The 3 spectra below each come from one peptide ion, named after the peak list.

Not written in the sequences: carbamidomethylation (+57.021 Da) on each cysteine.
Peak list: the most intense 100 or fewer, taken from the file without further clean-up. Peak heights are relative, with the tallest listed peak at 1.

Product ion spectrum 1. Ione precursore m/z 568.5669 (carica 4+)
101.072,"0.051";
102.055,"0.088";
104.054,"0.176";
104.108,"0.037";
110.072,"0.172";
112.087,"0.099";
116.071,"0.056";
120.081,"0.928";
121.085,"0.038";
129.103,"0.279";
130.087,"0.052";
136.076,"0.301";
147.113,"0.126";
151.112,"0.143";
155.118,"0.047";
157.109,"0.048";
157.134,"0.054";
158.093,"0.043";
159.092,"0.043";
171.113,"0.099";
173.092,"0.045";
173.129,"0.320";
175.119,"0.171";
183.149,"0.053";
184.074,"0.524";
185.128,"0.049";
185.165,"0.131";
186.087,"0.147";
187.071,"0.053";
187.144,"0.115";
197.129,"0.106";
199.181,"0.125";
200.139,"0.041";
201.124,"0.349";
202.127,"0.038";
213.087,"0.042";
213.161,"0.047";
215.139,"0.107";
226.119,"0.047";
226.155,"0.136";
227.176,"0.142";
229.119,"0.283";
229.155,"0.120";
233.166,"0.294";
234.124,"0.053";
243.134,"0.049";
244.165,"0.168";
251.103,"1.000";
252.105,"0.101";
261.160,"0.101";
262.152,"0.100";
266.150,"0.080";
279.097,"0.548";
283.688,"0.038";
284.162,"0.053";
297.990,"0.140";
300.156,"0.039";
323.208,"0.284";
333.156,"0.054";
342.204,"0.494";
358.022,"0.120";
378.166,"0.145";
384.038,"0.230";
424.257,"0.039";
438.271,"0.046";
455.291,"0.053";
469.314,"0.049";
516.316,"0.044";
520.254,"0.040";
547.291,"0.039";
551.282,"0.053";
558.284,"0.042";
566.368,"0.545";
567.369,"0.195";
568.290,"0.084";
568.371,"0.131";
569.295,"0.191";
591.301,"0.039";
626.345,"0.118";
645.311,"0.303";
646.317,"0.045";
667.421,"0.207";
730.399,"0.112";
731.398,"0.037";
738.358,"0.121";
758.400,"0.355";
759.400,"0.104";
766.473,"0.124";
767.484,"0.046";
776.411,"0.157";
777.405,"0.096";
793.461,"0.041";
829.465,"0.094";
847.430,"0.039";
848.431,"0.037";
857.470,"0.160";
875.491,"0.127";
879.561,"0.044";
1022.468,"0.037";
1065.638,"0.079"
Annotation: 120.08 imm. F; 566.37 y5; 323.21 internal PPK; 129.10 y1-18; 667.42 y6; 567.37 y5 13C; 104.05 imm. M; 244.17 y2; 226.16 y2-18; 568.37 y5 13C2; 147.11 y1; 766.47 y7; 626.35 b6-18; 187.14 a2; 215.14 b2; 197.13 b2-18; 1065.64 y10; 333.16 internal ANF; 284.16 b3-18; 130.09 y1-17; 101.07 imm. Q; 469.31 y4; 157.11 y4^3+; 879.56 y8; 424.26 internal TPPK; 300.16 internal DAL; 121.09 imm. F 13C; 283.69 y5^2+
Putative IDs:
* LTSIQTVANFMDALVTPPKPK | very high
Chemical formula: C103H171N25O30S; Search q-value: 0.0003

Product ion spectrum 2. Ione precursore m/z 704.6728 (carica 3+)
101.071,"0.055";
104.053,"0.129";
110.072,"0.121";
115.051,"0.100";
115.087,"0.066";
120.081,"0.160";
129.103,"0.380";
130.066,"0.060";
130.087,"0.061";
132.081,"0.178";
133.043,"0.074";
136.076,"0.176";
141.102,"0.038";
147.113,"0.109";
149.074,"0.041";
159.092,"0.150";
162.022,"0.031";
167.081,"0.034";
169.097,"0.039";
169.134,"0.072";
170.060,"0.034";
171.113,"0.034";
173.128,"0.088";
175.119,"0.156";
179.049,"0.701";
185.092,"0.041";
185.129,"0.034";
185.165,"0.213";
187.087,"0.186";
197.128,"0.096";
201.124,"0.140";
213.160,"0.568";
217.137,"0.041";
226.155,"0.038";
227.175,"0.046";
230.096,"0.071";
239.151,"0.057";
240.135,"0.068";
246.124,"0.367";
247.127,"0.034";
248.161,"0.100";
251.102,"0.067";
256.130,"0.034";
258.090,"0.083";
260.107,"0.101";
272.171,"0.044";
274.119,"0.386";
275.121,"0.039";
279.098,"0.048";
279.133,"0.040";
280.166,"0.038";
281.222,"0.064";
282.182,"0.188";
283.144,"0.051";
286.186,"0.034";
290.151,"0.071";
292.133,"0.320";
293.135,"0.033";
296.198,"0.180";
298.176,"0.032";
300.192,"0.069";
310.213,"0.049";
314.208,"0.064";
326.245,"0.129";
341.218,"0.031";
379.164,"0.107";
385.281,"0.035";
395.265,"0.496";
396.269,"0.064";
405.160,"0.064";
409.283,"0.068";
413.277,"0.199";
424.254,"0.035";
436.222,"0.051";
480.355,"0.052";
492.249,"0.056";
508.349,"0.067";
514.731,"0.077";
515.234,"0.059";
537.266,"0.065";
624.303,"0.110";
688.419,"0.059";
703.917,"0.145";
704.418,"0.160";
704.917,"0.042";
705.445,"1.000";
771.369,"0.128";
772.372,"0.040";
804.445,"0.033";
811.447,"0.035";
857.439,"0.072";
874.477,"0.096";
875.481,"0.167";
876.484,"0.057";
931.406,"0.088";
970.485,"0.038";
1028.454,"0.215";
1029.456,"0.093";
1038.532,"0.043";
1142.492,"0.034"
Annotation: 274.12 b2; 129.10 y1-18; 246.12 a2; 1028.45 y9; 120.08 imm. F; 159.09 imm. W; 104.05 imm. M; 771.37 y7; 624.30 y6; 147.11 y1; 248.16 y2; 1029.46 y9 13C; 931.41 y8; 514.73 y9^2+; 133.04 imm. C(cam); 857.44 b7; 537.27 y5; 405.16 b3; 130.09 y1-17; 515.23 y9^2+ 13C; 101.07 imm. Q; 436.22 y4; 310.21 internal PVI; 772.37 y7 13C; 275.12 b2 13C; 424.25 internal PVIN; 1142.49 y10; 247.13 a2 13C
Putative IDs:
* SWMQKPVINPCFSTGMTK | very high
Chemical formula: C93H146N24O26S3; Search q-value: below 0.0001

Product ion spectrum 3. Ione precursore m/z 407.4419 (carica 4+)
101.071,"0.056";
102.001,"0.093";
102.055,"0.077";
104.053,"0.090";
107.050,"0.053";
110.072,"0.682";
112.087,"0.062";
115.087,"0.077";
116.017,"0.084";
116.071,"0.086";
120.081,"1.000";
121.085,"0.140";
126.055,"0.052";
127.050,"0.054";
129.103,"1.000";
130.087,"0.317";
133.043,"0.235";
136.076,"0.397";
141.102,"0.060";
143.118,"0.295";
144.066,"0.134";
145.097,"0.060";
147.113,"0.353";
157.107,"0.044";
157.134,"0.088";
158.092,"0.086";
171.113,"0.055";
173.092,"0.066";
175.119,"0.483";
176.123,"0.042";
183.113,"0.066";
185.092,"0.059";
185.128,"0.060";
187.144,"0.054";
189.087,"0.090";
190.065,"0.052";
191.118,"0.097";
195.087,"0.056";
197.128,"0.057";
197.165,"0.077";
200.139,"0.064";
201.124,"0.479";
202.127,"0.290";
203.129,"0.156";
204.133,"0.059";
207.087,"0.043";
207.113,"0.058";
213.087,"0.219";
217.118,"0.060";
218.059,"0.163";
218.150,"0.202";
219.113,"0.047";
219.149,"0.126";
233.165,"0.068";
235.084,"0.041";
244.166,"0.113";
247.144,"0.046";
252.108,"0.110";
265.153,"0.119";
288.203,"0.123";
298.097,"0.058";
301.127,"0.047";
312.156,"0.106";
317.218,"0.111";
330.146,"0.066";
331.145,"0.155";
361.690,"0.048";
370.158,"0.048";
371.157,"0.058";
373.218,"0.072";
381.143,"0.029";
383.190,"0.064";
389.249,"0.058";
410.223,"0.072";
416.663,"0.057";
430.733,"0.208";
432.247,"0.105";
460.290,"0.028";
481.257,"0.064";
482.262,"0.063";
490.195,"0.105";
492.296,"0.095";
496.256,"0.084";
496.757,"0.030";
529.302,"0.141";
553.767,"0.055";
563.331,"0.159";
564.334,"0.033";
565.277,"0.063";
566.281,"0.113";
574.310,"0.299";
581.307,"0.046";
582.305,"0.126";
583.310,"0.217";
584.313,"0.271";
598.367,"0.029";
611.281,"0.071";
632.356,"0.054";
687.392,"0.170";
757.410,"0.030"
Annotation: 175.12 y1; 136.08 imm. Y; 430.73 y7^2+; 288.20 y2; 104.05 imm. M; 158.09 y1-17; 496.26 y8^2+; 102.06 imm. E; 373.22 y6^2+; 611.28 y10^2+; 112.09 imm. R-17; 389.25 y3; 553.77 y9^2+; 157.11 y1-18; 176.12 y1 13C; 496.76 y8^2+ 13C; 460.29 y4
Putative IDs:
* NYKDDMDREATIR | high
Chemical formula: C66H107N21O25S; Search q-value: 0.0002

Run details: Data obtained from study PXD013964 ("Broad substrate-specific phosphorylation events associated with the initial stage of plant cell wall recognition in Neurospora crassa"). Source organism: Neurospora crassa. Conditions of this sample: strain: FGSC 2489; genotype: wild type; medium: Vogel's salts, pre-grown on 2% sucrose; treatment: D-galacturonic acid + L-rhamnose; dose: 1 mM each; time: 2 minute. Protein cleavage by trypsin. Source instrument: Q Exactive.